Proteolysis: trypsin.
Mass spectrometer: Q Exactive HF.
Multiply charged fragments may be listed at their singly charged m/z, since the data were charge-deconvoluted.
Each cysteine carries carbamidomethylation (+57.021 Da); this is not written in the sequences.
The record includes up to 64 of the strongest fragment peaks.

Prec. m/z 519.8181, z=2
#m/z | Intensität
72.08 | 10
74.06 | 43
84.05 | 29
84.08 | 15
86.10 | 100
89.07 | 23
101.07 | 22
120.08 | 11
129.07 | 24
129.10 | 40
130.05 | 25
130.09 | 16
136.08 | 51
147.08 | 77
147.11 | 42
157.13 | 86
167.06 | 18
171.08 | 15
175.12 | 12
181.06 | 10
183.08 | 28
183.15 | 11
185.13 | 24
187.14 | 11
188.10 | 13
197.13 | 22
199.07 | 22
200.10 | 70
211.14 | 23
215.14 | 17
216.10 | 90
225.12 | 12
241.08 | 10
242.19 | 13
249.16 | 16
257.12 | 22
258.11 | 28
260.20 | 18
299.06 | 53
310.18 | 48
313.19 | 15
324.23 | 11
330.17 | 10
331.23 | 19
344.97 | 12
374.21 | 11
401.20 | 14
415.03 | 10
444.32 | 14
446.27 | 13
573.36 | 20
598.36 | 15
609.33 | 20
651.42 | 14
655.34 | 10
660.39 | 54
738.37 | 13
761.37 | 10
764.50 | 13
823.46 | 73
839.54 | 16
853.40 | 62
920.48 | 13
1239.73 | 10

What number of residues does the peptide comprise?
The peptide is 9 residues long.

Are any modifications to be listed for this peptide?
None to report.

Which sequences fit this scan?
AQLKPLLQQ [high, 99%]

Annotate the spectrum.
y1	147.08
y5	598.36
y7	839.54
b2	200.10
b3	313.19
b6	651.42
b7	764.50
y1-18	129.07
y1-17	130.05
y2-18	257.12
y2-17	258.11
b2-17	183.08
int. PLL	324.23
Q-17 immonium	84.05
K-17 immonium	84.08
L/I immonium	86.10
Q immonium	101.07

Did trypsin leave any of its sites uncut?
Count: 0.